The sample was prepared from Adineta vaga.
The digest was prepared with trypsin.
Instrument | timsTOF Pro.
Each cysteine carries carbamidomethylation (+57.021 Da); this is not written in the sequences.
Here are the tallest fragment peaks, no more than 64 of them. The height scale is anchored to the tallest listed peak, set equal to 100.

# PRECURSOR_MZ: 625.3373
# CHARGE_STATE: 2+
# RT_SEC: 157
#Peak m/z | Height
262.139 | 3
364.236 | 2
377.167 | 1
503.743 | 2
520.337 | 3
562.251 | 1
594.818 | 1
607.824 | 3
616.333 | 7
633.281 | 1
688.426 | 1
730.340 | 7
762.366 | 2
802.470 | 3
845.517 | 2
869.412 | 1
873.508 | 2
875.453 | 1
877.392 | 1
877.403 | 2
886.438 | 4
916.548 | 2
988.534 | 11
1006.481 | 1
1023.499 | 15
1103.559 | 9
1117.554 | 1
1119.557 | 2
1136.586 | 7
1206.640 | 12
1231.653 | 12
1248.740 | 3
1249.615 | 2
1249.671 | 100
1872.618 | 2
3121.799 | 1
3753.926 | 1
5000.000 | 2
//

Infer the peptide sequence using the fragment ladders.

The uncharged mass of the precursor at m/z 625.3373 (2+) is 1248.660 Da.

y ladder from the C-terminus, baseline water + proton = 19.018:
y2 262.139: +243.121 = maybe D + K, or R + S; order not shown
y3 377.167: +115.028 = D
y5 562.251: +185.084 = maybe A + N, or G + Q; order not shown
y6 633.281: +71.030 = A
y7 730.340: +97.059 = P
y8 886.438: +156.098 = R
y9 1023.499: +137.061 = H
y10 1136.586: +113.087 = L/I
Subtracting the last y ion from MH+: 113.08 = L/I

b ladder as read from the N-terminus, with a proton (1.007) as the base:
b(n) 364.236: +363.229 = a gap, left open
b(n) 520.337: +156.101 = R
b(n) 688.426: +168.089 = maybe A + P; order not shown
b(n) 802.470: +114.044 = N
b(n) 873.508: +71.038 = A
b(n) 988.534: +115.026 = D
b(n) 1103.559: +115.025 = D
Gap between the last b ion and the whole peptide (MH+, less water): 128.10 = K

Matched to IIHRPANADDK, 1248.657 Da calc. The masses do not tell L from I, so that choice is not read from the ladders.

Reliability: 99%
Fragment ions: 262.139 [y2], 377.167 [y3], 562.251 [y5], 633.281 [y6], 730.340 [y7], 886.438 [y8], 1023.499 [y9], 1136.586 [y10], 364.236 [b3], 520.337 [b4], 688.426 [b6], 802.470 [b7], 873.508 [b8], 988.534 [b9], 1103.559 [b10], 869.412 [y8-17], 1006.481 [y9-17], 503.743 [y9-17^2], 1119.557 [y10-17], 845.517 [a8], 616.333 [precursor-18^2], 1249.671 [precursor]